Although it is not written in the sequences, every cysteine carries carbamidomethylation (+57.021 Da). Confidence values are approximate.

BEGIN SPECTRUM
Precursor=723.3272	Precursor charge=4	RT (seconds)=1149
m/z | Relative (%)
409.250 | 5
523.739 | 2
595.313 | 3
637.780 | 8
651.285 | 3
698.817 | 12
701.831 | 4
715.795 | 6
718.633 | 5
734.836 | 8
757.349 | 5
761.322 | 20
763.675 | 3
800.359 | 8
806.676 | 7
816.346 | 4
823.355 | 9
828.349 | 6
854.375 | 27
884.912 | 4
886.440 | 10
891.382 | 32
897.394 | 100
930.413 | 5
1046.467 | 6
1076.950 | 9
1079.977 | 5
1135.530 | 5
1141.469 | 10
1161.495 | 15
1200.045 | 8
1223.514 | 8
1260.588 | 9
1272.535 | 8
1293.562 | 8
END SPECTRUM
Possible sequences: no peptide assigned
Precursor neutral mass: 2889.280 Da

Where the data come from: Sample source (organism): Arabidopsis thaliana. The sample: material: rosette leaf, StrepTactin affinity eluate. Peptides were generated by digestion with trypsin. What were the spectra measured on? Q Exactive.